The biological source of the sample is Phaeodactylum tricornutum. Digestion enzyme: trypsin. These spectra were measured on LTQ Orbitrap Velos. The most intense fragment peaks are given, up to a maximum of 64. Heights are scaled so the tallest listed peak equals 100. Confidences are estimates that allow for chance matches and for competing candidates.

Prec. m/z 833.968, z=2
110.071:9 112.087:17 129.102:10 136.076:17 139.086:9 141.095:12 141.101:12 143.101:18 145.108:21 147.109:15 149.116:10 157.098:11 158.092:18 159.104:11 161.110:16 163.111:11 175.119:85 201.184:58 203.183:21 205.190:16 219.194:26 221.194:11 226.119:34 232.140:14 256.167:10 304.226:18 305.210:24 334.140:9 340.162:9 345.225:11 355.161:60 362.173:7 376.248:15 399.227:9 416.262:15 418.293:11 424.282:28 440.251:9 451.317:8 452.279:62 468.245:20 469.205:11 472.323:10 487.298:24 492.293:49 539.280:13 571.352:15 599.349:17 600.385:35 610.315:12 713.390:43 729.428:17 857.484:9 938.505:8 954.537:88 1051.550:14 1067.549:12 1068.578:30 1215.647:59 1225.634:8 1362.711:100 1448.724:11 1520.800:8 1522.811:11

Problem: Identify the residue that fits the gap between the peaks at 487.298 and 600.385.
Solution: The gap is 113.087, which matches leucine or isoleucine (L/I), residue mass 113.084.

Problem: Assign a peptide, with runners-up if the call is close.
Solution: (itraq8)-FFNPQEIAALGR
Confidence in the match: almost certain

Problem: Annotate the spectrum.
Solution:
imm(R-NH3) 112.087
y1-NH3 158.092
y1 175.119
internal PQ 226.119
y2 232.140
internal IAA 256.167
tag ion 305.210
internal NPQ 340.162
y3 345.225
internal PQE 355.161
y4 416.262
a1 424.282
b1 452.279
internal PQEI 468.245
internal NPQE 469.205
y5 487.298
internal PQEIA 539.280
a2 571.352
b2 599.349
y6 600.385
internal PQEIAA 610.315
b3 713.390
y7 729.428
y8 857.484
b5 938.505
y9 954.537
y10-NH3 1051.550
b6 1067.549
y10 1068.578
y11 1215.647

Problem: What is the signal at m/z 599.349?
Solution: The signal at m/z 599.349 is annotated b2: the first 2 residues (FF), charge 1+.

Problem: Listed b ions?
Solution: b1, b2, b3, b5 and b6.